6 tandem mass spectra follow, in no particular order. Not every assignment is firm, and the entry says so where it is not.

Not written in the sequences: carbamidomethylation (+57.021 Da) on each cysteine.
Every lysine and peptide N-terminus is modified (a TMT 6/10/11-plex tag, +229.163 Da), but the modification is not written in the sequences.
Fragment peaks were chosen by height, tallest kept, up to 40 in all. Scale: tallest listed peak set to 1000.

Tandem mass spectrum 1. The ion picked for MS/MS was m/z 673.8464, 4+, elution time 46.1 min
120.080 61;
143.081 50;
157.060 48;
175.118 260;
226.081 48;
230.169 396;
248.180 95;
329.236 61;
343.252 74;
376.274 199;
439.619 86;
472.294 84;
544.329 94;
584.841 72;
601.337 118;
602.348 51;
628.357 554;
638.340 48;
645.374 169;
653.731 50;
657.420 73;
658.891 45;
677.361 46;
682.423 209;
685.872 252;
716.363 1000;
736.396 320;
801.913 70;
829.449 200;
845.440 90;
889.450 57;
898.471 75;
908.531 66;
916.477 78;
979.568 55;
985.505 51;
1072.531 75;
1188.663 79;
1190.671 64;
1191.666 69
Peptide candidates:
1. LEEDISSSMTN(+0.98)STAASRPPVTLR - 99%
Annotated peaks:
mz,ion
175.118,y1 +R
682.423,y6
584.841,y11(2+)
628.357,y12(2+) +S
685.872,y13(2+) +N(+0.98)
736.396,y14(2+) +T
801.913,y15(2+) +M
343.252,b1 +L
472.294,b2 +E
601.337,b3 +E
716.363,b4 +D
829.449,b5 +I
916.477,b6 +S
908.531,y8-17
979.568,y9-17
677.361,y13-17(2+)
898.471,b6-18
985.505,b7-18
1072.531,b8-18
143.081,internal AA
230.169,tag ion

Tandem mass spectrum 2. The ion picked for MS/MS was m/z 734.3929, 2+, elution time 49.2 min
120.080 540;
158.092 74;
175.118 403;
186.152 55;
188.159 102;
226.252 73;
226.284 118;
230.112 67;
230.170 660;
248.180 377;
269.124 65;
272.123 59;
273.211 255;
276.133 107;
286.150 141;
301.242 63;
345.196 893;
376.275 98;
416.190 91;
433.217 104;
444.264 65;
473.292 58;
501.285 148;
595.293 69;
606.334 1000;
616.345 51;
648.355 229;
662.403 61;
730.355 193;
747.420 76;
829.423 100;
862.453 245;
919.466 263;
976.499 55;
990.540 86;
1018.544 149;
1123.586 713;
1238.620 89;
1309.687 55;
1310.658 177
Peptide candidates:
1. N(+0.98)GVFVDGVFQR - 98%
Annotated peaks:
mz,ion
175.118,y1 +R
606.334,y5
1123.586,y10
345.196,b1 +N(+0.98)
501.285,b3 +GV
648.355,b4 +F
747.420,b5 +V
862.453,b6 +D
919.466,b7 +G
1018.544,b8 +V
158.092,y1-17
286.150,y2-17
433.217,y3-17
473.292,a3
990.540,a8
272.123,internal VDG
276.133,internal FQ
120.080,immonium F
230.170,tag ion

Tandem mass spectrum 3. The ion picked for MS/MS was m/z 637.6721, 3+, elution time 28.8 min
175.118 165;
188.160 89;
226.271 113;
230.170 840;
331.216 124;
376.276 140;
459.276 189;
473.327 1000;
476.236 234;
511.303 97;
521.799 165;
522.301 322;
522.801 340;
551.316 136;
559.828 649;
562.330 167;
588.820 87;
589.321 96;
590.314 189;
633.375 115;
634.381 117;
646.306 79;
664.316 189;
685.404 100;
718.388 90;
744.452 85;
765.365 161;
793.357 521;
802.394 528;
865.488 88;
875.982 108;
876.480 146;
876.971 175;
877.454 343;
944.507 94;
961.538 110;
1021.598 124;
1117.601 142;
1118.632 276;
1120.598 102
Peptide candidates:
1. MDSTEPPYSQKR(+14.02) - 35%
Annotated peaks:
mz,ion
1021.598,y6
511.303,y6(2+)
559.828,y7(2+) +P
718.388,y10(2+) +STE
476.236,b2 +MD
664.316,b4 +ST
793.357,b5 +E
744.452,y4-17
551.316,y7-17(2+)
646.306,b4-18
765.365,a5
230.170,tag ion

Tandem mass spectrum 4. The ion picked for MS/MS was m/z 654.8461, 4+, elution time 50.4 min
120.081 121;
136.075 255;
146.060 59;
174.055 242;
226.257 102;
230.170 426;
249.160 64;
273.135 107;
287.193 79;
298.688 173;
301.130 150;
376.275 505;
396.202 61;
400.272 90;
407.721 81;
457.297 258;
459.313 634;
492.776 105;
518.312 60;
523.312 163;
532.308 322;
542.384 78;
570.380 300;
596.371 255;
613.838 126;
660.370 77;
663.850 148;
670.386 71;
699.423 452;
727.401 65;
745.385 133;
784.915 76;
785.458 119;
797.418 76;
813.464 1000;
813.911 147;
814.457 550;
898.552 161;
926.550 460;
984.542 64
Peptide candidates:
1. GIGIENIHYLNDGLW(+31.99)HM(+15.99)K - 85%
Annotated peaks:
mz,ion
376.275,y1 +K
523.312,y2 +M(+15.99)
660.370,y3 +H
287.193,b1 +G
400.272,b2 +I
457.297,b3 +G
570.380,b4 +I
699.423,b5 +E
813.464,b6 +N
926.550,b7 +I
532.308,b8(2+) +H
613.838,b9(2+) +Y
670.386,b10(2+) +L
727.401,b11(2+) +N
784.915,b12(2+) +D
459.313,y2-64
596.371,y3-64
984.542,y6-64
542.384,a4
898.552,a7
273.135,internal HY-28
301.130,internal HY
136.075,immonium Y
230.170,tag ion

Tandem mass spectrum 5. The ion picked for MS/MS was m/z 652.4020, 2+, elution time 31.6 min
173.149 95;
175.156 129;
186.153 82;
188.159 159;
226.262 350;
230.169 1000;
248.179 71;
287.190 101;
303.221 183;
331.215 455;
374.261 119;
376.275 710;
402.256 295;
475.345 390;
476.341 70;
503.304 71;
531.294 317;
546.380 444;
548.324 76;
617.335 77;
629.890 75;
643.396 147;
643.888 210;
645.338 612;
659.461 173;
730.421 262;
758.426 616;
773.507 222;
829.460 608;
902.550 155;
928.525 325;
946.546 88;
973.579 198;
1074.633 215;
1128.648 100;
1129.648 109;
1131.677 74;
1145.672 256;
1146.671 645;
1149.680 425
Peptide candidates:
1. TAENLAVK - 99%
Annotated peaks:
mz,ion
376.275,y1 +K
475.345,y2 +V
546.380,y3 +A
659.461,y4 +L
773.507,y5 +N
902.550,y6 +E
973.579,y7 +A
331.215,b1 +T
402.256,b2 +A
531.294,b3 +E
645.338,b4 +N
758.426,b5 +L
829.460,b6 +A
928.525,b7 +V
303.221,a1
374.261,a2
503.304,a3
643.396,precursor-18(2+)
643.888,precursor-17(2+)
230.169,tag ion

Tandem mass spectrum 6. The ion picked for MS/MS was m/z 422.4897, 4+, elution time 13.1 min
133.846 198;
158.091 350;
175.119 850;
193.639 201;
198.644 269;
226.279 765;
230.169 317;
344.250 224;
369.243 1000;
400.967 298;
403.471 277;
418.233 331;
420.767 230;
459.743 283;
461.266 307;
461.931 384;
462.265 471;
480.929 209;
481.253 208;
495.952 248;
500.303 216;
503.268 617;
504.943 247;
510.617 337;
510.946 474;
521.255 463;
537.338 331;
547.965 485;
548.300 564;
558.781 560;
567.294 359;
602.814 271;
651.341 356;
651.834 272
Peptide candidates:
1. RPAQSVNR(+28.03)GGMTR - 80%
Annotated peaks:
mz,ion
175.119,y1 +R
521.255,y5
459.743,y8(2+) +VNR(+28.03)
503.268,y9(2+) +S
567.294,y10(2+) +Q
602.814,y11(2+) +A
651.341,y12(2+) +P
193.639,b1(2+) +R
504.943,b12(3+)
158.091,y1-17
558.781,y10-17(2+)
537.338,b3-17
418.233,precursor-17(4+)
230.169,tag ion

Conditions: Sample source (organism): Homo sapiens. Recorded for this sample: strain: SaOS-2; material: osteosarcoma cells; tmt mix: MST4 overexpression and empty vector control, three replicates each. The protease here was trypsin. Instrument: Orbitrap Fusion (fragmentation by HCD).